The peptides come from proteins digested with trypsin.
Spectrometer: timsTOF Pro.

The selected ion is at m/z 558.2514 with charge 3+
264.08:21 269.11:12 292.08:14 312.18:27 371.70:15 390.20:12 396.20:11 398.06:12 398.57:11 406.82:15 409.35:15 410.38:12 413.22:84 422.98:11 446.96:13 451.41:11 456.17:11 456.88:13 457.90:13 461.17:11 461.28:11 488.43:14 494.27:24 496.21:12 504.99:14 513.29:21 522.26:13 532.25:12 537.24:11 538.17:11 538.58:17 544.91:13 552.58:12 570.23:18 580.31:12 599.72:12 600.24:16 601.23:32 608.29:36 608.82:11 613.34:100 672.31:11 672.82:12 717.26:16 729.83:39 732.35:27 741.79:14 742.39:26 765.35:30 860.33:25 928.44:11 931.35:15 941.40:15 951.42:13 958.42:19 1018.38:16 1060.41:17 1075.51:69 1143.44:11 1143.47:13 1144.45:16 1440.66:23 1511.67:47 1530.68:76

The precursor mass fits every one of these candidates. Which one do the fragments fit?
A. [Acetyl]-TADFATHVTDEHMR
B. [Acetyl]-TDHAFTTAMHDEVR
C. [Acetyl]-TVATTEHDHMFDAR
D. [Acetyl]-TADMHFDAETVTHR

D, sequence [Acetyl]-TADMHFDAETVTHR.

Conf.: 0.99
Interpreted peaks: 269.11 (int. MH); 312.18 (y2); 371.70 (y6²⁺); 396.20 (y3-NH3); 413.22 (y3); 461.17 (b4); 494.27 (y4-H2O); 552.58 (precursor-NH3³⁺); 613.34 (y5); 672.31 (y11²⁺); 729.83 (y12²⁺); 742.39 (y6); 765.35 (y13²⁺); 860.33 (b7); 928.44 (y8); 931.35 (b8); 1060.41 (b9); 1075.51 (y9); 1143.44 (b10-H2O); 1511.67 (y13-H2O)